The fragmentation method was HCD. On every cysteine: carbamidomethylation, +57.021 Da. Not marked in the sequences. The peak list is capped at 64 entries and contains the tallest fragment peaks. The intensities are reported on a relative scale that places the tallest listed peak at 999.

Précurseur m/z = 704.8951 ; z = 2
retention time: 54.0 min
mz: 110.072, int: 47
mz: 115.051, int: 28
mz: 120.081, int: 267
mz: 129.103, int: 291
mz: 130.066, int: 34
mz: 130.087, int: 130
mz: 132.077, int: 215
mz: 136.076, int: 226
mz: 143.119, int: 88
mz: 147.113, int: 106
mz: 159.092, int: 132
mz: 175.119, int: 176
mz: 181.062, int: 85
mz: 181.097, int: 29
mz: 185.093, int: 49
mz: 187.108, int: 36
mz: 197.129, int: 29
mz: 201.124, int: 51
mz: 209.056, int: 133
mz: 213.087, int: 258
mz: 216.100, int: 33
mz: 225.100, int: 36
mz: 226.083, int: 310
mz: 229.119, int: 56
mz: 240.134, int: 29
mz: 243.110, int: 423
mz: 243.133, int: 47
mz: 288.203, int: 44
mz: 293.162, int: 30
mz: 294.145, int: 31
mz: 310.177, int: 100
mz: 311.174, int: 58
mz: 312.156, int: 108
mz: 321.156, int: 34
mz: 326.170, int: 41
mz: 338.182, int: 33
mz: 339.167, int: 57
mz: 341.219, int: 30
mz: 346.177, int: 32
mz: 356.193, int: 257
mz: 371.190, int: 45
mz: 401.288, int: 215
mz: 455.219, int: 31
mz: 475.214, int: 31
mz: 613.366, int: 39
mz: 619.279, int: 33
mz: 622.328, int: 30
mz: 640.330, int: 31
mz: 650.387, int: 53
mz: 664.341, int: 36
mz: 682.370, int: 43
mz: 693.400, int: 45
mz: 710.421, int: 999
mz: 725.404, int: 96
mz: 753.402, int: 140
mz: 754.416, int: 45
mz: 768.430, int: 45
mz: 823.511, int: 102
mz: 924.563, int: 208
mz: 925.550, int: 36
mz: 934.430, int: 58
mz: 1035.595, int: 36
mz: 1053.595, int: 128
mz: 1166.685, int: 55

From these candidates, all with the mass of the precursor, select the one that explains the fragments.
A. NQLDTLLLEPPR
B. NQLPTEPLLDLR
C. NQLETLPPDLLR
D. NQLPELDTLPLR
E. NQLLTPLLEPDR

The answer is C, NQLETLPPDLLR. Number of matched b and y ions: 5 for A, 6 for B, 10 for C, 6 for D and 5 for E.

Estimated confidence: 0.99
Annotated peaks:
175.12	y1
288.20	y2
401.29	y3
613.37	y5
710.42	y6
823.51	y7
1053.60	y9
1166.69	y10
243.11	b2
356.19	b3
693.40	y6-NH3
1035.60	y9-H2O
225.10	b2-H2O
226.08	b2-NH3
338.18	b3-H2O
339.17	b3-NH3
185.09	int PD-CO
201.12	int DL-CO
213.09	int PD
229.12	int DL
243.13	int LE
326.17	int PDL